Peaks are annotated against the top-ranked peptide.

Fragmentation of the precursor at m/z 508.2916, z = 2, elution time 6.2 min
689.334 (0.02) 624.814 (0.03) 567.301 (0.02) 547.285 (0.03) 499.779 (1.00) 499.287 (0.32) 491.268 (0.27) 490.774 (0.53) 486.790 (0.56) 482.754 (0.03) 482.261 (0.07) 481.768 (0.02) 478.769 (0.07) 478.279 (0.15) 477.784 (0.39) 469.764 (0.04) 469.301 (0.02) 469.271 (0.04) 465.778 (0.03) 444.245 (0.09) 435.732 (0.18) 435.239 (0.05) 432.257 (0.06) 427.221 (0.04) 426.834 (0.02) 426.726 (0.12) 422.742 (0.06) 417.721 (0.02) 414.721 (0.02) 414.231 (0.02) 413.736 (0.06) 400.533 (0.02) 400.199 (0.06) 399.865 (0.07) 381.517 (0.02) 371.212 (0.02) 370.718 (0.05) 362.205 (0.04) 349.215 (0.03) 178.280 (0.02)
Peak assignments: y(4) 432.257 | y(5) 547.285 | b(3) 469.301 | b(4)-NH3 567.301 | p-H2O++ 499.287 | p-NH3++ 499.779
First choice: [+43.0058]-RLRDSLGR
Match confidence: 25%

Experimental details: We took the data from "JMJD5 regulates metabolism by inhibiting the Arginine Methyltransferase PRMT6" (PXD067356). Species listed for the study: Homo sapiens and Mus musculus. Recorded for this sample: genotype: JMJD5 catalytically dead mutant. The peptides result from digestion with trypsin. Tandem mass spectra were obtained on Orbitrap Fusion Lumos by means of HCD fragmentation.